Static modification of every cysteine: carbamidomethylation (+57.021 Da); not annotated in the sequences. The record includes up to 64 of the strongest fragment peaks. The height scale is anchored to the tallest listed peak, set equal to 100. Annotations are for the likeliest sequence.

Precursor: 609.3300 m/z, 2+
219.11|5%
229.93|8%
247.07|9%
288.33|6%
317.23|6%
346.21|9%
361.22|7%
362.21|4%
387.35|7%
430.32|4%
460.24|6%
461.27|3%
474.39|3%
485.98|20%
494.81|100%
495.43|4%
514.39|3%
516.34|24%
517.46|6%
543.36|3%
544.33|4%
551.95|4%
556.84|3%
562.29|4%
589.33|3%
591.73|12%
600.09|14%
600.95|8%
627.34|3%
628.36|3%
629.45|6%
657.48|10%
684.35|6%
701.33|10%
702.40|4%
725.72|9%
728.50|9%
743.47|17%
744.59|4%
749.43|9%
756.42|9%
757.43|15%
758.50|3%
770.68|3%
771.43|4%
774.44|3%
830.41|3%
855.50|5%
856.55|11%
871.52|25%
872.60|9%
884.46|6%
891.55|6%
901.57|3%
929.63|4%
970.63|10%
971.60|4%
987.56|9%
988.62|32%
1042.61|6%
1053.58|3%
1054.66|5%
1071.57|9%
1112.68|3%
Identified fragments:
317.23 → y3+
430.32 → y4+
494.81 → y9++
544.33 → b5-NH3+
551.95 → y10++
657.48 → y6+
728.50 → y7+
771.43 → b7-NH3+
884.46 → b8-NH3+
891.55 → y8+
901.57 → b8+
970.63 → y9-H2O+
988.62 → y9+
1053.58 → b10-H2O+
1071.57 → b10+
Suggested sequence: DNPYANLIAVK [99%]
Modified residues: none
Mass error: +0.2 ppm
Share of listed intensity explained: 37%
Bond coverage: 8 of 10
Taxon: Staphylococcus aureus

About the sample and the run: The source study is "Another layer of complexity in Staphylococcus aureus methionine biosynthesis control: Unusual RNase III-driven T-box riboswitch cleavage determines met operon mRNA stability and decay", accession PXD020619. This one is from Staphylococcus aureus subsp. aureus str. Newman. Sample conditions: strain: Newman; material: cells; medium: chemically defined medium without methionine; treatment: methionine addition after methionine deprivation; dose: 10 mM methionine; time: 60 min after methionine addition; method: Orbitrap Elite, label-free. Digestion enzyme: trypsin. Fragmentation = CID. Fragment m/z values are accurate only to about 0.5.